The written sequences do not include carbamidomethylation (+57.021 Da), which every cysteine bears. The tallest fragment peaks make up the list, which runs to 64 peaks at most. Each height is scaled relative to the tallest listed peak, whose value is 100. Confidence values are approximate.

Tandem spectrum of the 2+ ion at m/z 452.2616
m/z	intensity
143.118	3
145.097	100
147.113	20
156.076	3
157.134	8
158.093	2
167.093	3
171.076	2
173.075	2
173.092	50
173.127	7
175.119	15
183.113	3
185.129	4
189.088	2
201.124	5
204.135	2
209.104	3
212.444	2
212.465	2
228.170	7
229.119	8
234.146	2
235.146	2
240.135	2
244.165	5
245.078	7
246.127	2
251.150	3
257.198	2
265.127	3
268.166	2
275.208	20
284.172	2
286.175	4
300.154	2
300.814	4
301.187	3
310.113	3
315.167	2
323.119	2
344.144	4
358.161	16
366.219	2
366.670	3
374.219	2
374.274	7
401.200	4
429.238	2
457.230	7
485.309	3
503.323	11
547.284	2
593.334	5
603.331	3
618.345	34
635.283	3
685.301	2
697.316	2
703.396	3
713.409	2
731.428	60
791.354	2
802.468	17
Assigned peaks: 147.113 = y1; 275.208 = y2; 374.274 = y3; 503.323 = y4; 618.345 = y5; 731.428 = y6; 366.219 = y6++; 802.468 = y7; 173.092 = b2; 286.175 = b3; 401.200 = b4; 257.198 = y2-H2O; 485.309 = y4-H2O; 268.166 = b3-H2O; 145.097 = a2; 157.134 = AL-CO internal; 185.129 = AL internal; 201.124 = LD-CO internal; 228.170 = VK internal; 229.119 = LD internal; 245.078 = DE internal; 300.154 = ALD internal; 344.144 = DEV internal; 358.161 = LDE internal; 457.230 = LDEV internal
Peptide: TALDEVKK
Match confidence: very high, 99%
Could also be: -
Calculated mass: 902.5073 Da
Intensity explained: 77%
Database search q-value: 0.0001
Organism: Rattus norvegicus
Observed mass: 902.509 Da

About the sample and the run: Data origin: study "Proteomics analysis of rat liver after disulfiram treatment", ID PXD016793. The sample was prepared from Rattus norvegicus. Proteins were cut into peptides with trypsin. Instrument: Q Exactive, HCD.